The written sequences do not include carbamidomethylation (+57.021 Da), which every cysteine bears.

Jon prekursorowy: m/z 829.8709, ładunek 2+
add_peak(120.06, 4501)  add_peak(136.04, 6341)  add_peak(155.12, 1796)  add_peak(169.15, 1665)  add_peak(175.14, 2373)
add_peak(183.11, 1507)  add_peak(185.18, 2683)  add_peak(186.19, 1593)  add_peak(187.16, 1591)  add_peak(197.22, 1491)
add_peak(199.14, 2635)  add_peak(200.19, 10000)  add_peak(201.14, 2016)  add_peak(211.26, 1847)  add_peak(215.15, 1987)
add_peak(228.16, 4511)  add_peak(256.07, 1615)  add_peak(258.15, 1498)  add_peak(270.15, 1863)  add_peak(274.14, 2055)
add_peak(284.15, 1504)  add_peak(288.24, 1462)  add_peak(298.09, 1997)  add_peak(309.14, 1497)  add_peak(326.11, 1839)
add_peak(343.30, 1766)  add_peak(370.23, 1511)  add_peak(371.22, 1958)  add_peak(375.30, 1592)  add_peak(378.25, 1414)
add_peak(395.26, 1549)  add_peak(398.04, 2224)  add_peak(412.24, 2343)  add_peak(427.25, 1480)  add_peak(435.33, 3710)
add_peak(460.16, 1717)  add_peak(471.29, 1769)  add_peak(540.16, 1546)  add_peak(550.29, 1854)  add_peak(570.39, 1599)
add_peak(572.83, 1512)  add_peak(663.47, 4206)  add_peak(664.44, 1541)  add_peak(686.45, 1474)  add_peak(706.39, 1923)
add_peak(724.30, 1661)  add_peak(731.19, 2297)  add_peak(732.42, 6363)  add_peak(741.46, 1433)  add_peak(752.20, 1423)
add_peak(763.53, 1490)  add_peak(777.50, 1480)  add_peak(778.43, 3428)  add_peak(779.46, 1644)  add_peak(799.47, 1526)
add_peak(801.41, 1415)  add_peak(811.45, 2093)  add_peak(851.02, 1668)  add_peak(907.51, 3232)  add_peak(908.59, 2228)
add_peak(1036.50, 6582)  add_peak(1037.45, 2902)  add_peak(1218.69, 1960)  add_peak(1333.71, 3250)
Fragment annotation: 175.14 [y1+], 288.24 [y2+], 435.33 [y3+], 550.29 [y4+], 663.47 [y5+], 778.43 [y6+], 907.51 [y7+], 1036.50 [y8+], 228.16 [b2+], 343.30 [b3+], 752.20 [b6+], 270.15 [y2-H2O+], 1218.69 [y10-H3PO4+], 1333.71 [y11-H3PO4+], 326.11 [b3-NH3+], 412.24 [b4-H3PO4+], 200.19 [a2+], 120.06 [immonium F], 664.44 [y5+ isotope], 779.46 [y6+ isotope], 908.59 [y7+ isotope], 1037.45 [y8+ isotope]
Sequence: NLDS(+79.97)LEEDLDFLR (99%)
Modified residues: phosphorylation on S4; Calculated monoisotopic mass: 1657.7236 Da; Precursor mass error: +2.2 ppm; Share of listed intensity explained: 46%; From protein: Prefoldin subunit 3 (VBP1, P61758); Location: 154-166; Organism: Homo sapiens; Measured neutral mass: 1657.727 Da; Order not shown by the fragments: N1-L2, S4-L5

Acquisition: Species: Homo sapiens. The sample: material: fresh frozen brain tissue; clinical group: normal brain. Mass spectrometer used: Orbitrap Fusion Lumos. Low-resolution MS/MS; allow 0.5 m/z on fragment masses.